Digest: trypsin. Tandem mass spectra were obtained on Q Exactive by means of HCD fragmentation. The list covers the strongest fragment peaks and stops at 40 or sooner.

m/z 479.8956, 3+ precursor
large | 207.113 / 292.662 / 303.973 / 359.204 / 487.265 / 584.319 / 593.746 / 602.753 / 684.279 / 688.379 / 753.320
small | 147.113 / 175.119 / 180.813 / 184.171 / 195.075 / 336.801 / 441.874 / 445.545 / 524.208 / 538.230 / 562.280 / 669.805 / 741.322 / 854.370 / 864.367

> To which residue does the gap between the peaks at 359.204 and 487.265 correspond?
Gap 128.061: glutamine (Q), residue mass 128.059.

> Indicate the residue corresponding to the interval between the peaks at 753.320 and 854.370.
Difference 101.050, in line with threonine (T) (residue mass 101.048).

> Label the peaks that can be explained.
175.12: y1 | 359.20: y3 | 487.27: y4 | 584.32: y5 | 292.66: y5++ | 669.81: y12++ | 753.32: b7 | 854.37: b8

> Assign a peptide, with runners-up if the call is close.
VNGHSEETPQSPR (99%)

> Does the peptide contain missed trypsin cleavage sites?
No missed cleavages.